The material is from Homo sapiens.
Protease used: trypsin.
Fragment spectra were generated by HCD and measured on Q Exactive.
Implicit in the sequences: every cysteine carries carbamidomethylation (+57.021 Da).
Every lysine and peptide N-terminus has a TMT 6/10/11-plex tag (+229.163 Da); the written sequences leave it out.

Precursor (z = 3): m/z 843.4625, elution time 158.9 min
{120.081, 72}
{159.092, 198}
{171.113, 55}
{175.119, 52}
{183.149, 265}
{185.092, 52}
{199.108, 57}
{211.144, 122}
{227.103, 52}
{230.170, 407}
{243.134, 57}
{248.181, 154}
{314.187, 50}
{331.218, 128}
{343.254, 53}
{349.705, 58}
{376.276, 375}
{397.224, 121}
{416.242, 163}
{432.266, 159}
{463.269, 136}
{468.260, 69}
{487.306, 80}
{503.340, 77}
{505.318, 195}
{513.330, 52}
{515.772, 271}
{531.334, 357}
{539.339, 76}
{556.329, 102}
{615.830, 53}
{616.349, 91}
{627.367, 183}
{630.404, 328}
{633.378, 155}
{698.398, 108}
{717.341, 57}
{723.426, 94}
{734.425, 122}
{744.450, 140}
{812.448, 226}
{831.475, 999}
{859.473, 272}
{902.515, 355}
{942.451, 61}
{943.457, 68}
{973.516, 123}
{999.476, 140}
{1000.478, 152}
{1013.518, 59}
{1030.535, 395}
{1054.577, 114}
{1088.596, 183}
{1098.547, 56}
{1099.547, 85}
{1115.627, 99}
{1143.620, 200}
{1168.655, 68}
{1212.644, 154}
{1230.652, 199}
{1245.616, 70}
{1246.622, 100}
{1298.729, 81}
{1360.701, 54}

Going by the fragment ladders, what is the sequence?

At charge 3+, a precursor m/z of 843.4625 gives a neutral mass of 2527.366 Da.

Series: y; read from: C-terminus; start: water plus a proton (19.018):
y1 376.276: +357.258 = K(+229.16)
y2 505.318: +129.042 = E
y3 633.378: +128.060 = Q
y4 734.425: +101.047 = T
y5 831.475: +97.050 = P
y6 902.515: +71.040 = A
y7 1088.596: +186.081 = W
y9 1298.729: +210.133 = a gap (could be L/I + P, in either order)
Step from the last y ion to MH+: 1229.64 = an open gap

Start at 1.007 (a proton) and follow the b series from the N-terminus:
b1 331.218: +330.211 = T with the terminal +229.16
b2 432.266: +101.048 = T
b3 531.334: +99.068 = V
b4 630.404: +99.070 = V
b5 744.450: +114.046 = N
b6 859.473: +115.023 = D
b7 973.516: +114.043 = N
b8 1030.535: +57.019 = G
b9 1143.620: +113.085 = L/I
b10 1230.652: +87.032 = S

So far the sequence reads TTVVNDNGLS<210.133>WAPTQEK, with masses in place of the unread parts. L stands for leucine or isoleucine, which have the same mass.

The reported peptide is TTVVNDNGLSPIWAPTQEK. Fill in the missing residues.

210.133 Da is PI, whose residues add up to 210.137.
Calculated mass 2527.369 Da; observed 2527.366 Da.

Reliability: very strong, 99%
Peak annotations: 376.28: y1, 505.32: y2, 633.38: y3, 734.43: y4, 831.48: y5, 416.24: y5(2+), 902.52: y6, 1088.60: y7, 1298.73: y9, 331.22: b1, 432.27: b2, 531.33: b3, 630.40: b4, 744.45: b5, 859.47: b6, 973.52: b7, 1030.54: b8, 1143.62: b9, 1230.65: b10, 487.31: y2-18, 616.35: y3-17, 1013.52: b8-17, 1212.64: b10-18, 503.34: a3, 1115.63: a9, 171.11: int(GL), 183.15: int(PI-28), 185.09: int(SP), 199.11: int(PT), 211.14: int(PI), 397.22: int(PIW), 468.26: int(PIWA), 159.09: imm. W, 230.17: whole tag